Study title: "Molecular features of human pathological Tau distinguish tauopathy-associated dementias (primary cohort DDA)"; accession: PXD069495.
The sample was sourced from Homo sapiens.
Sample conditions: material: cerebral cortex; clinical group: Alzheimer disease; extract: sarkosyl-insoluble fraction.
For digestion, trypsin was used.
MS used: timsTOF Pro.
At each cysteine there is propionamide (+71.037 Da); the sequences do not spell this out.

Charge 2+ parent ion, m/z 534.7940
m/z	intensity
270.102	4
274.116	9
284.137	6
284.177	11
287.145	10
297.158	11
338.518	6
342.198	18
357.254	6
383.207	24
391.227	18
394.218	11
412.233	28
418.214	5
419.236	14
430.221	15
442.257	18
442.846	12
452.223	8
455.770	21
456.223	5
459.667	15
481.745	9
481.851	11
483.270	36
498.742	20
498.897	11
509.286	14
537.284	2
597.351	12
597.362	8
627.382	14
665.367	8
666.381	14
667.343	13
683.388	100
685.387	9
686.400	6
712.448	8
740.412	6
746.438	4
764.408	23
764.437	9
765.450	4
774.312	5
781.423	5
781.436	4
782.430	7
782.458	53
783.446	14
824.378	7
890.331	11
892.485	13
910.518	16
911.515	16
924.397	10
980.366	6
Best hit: SAQVSLAAGHK
ID confidence: 99%
PTMs: none; Molecular formula: C45H77N15O15; Calculated monoisotopic mass: 1067.5724 Da; Mass error: +1.0 ppm; Intensity explained: 35%; Organism: Homo sapiens; Neutral mass: 1067.573 Da; Termini: one end was not made by the enzyme; Order taken from the database: S1-A2, S5-L6, A8-G9, H10-K11
Ion assignments: 284.177 is y2, 342.198 is y7^2+, 412.233 is y4, 483.270 is y5, 683.388 is y7, 782.458 is y8, 910.518 is y9, 911.515 is y9 M+1